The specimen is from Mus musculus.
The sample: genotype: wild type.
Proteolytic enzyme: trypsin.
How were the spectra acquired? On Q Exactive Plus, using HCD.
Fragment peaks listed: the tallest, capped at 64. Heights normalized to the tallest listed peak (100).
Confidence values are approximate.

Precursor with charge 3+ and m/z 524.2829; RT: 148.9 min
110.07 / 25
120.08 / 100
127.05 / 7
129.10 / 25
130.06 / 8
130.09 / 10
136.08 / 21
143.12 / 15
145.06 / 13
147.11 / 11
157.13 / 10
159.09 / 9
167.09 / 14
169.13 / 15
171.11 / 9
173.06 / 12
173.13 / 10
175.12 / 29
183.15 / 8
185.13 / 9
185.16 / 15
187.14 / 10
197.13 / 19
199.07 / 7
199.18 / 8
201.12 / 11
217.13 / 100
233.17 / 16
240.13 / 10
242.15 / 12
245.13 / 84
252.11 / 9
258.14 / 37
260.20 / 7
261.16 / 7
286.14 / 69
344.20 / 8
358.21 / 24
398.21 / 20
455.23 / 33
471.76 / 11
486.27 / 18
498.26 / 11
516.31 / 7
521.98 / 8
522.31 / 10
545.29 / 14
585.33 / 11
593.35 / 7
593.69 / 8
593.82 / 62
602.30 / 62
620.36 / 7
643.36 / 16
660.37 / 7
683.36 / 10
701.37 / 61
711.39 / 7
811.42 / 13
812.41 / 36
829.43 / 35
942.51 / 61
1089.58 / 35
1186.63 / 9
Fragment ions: 147.11 y1+, 398.21 y3+, 455.23 y4+, 602.30 y5+, 701.37 y6+, 829.43 y7+, 942.51 y8+, 471.76 y8++, 1089.58 y9+, 545.29 y9++, 1186.63 y10+, 593.82 y10++, 643.36 y11++, 173.06 b2+, 286.14 b3+, 129.10 y1-H2O+, 130.09 y1-NH3+, 812.41 y7-NH3+, 145.06 a2+, 258.14 a3+, 143.12 int(GI-CO), 169.13 int(VP-CO), 171.11 int(GI), 197.13 int(VP), 217.13 int(PF-CO), 233.17 int(FL-CO), 242.15 int(LQ), 245.13 int(PF), 252.11 int(GH(cam)), 261.16 int(FL), 344.20 int(VPF), 358.21 int(PFL), 486.27 int(PFLQ), 110.07 immonium H, 120.08 immonium F
Ranked matches:
1. DGIVPFLQVFGH(cam)GK (likely)
Measured neutral mass: 1569.827 Da